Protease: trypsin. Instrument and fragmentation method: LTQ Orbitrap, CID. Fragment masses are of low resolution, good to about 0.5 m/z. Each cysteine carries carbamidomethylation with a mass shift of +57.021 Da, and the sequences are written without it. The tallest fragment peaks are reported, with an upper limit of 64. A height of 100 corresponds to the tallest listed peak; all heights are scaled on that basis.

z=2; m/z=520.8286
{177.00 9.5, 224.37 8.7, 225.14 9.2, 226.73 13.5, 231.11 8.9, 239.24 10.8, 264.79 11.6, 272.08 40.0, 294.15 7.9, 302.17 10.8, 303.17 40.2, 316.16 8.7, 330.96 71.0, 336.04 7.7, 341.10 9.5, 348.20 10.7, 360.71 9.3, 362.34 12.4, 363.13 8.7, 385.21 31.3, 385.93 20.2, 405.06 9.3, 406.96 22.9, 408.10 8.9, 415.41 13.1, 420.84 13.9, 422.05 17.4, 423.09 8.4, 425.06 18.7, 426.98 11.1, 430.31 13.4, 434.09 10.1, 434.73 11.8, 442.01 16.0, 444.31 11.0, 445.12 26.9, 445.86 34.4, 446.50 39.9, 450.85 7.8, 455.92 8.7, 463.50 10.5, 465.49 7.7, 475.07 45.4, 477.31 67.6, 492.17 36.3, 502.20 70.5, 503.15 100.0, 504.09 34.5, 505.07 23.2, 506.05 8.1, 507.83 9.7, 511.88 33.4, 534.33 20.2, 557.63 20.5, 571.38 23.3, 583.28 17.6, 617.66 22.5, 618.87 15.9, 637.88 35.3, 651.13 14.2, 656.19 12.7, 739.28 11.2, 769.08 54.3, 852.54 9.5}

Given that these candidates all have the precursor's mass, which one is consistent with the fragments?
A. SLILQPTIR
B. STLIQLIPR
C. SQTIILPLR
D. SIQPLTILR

Option B. Matched fragment ions of the b and y series: 3 for A, 10 for B, 5 for C and 3 for D.

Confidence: strong, 95%
Fragment matches: y2 (272.08) | b3 (302.17) | y3 (385.21) | y7++ (426.98) | y8++ (477.31) | p-H2O++ (511.88) | b6 (656.19) | y6 (739.28) | y7 (852.54)